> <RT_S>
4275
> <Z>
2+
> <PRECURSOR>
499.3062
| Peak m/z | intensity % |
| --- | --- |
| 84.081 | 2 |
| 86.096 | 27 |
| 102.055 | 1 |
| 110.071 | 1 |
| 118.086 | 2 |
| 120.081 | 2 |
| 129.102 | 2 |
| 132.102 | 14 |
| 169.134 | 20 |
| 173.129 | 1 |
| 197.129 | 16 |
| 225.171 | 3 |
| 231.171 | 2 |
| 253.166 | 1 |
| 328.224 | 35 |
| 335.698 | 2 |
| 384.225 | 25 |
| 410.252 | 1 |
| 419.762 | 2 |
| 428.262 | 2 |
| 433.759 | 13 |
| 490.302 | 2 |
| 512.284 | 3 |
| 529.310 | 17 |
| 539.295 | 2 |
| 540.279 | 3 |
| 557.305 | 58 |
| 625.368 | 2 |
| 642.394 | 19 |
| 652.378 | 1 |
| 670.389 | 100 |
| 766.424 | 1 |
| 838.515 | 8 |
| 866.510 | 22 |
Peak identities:
132.102,y1
231.171,y2
328.224,y3
428.262,b4
557.305,b5
670.389,b6
335.698,b6++
384.225,b7++
866.510,b8
433.759,b8++
253.166,b2-NH3
410.252,b4-H2O
539.295,b5-H2O
540.279,b5-NH3
652.378,b6-H2O
529.310,a5
642.394,a6
838.515,a8
490.302,prec-H2O++
169.134,internal-PV-CO
197.129,internal-PV
86.096,L/I immonium
102.055,E immonium
Peptide: RLASEIPVL - firm, 99%
Formula: C45H80N12O13 | Mass error: +1.1 ppm | From protein: DNA polymerase epsilon catalytic subunit A (POLE, Q07864) | Species: Homo sapiens | Precursor neutral mass: 996.598 Da | Stretches of unproven order: R1-S4

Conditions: The biological material was derived from Homo sapiens. Take into account that no protease digestion was applied to these peptides. Note that the data were acquired on Orbitrap Fusion with HCD fragmentation.